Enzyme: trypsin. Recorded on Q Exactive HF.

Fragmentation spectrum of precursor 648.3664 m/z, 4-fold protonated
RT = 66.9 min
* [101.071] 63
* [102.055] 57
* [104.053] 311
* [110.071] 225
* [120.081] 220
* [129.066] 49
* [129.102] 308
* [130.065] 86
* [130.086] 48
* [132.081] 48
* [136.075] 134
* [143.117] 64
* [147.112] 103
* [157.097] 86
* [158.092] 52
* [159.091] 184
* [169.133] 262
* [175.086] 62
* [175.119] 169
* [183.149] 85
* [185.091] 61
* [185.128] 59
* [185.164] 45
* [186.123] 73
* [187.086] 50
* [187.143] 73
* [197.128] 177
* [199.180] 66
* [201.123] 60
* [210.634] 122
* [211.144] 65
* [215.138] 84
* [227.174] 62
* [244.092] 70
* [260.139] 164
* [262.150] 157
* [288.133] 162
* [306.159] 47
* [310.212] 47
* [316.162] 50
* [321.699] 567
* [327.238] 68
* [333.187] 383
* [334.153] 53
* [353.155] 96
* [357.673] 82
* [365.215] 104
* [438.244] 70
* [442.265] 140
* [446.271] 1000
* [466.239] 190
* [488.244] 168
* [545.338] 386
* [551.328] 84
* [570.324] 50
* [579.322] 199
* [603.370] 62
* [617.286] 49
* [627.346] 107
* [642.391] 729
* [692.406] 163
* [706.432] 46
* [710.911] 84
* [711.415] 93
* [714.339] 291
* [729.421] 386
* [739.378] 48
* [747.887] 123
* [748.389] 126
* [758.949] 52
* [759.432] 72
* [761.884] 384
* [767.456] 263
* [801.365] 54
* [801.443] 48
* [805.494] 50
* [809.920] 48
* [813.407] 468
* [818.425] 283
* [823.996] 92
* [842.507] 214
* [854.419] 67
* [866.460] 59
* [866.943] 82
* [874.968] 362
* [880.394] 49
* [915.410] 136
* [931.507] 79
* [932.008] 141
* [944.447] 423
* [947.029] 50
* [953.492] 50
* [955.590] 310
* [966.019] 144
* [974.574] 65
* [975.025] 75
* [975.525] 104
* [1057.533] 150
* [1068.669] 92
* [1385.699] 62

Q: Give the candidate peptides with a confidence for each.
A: KVVDQGADMILTNHILLSPVIASR (confidence 0.99)

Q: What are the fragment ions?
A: y1+ 175.119 | y2+ 262.150 | y3+ 333.187 | y4+ 446.271 | y5+ 545.338 | y6+ 642.391 | y6++ 321.699 | y7+ 729.421 | y7++ 365.215 | y8+ 842.507 | y9+ 955.590 | y10+ 1068.669 | y11++ 603.370 | y13++ 710.911 | y14++ 767.456 | y15++ 823.996 | y17++ 947.029 | b3+ 327.238 | b4+ 442.265 | b5+ 570.324 | b6+ 627.346 | b8+ 813.407 | b9+ 944.447 | b10+ 1057.533 | b13+ 1385.699 | b14++ 761.884 | b15++ 818.425 | b16++ 874.968 | b17++ 931.507 | b18++ 975.025 | y1-NH3+ 158.092 | y3-NH3+ 316.162 | y7-H2O+ 711.415 | y14-NH3++ 758.949 | b2-NH3+ 211.144 | b3-NH3+ 310.212 | b15-NH3++ 809.920 | b16-NH3++ 866.460 | b18-H2O++ 966.019 | int(GA) 129.066 | int(SP-CO) 157.097 | int(PV-CO) 169.133 | int(SP) 185.091 | int(IA) 185.128 | int(LT-CO) 187.143 | int(PV) 197.128 | int(IL-CO) 199.180 | int(LS) 201.123 | int(LT) 215.138 | int(IL) 227.174 | int(DQ) 244.092 | int(TNH) 353.155 | int(LTNH) 466.239 | immonium Q 101.071 | immonium M 104.053 | immonium H 110.071 | b17++ iso1 932.008 | b18++ iso1 975.525

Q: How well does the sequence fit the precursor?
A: The calculated m/z equals 648.3651; accordingly, the error equals +2.0 ppm.

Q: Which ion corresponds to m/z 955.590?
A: At m/z 955.590: y9+, corresponding to the last 9 residues (LLSPVIASR), charge 1+.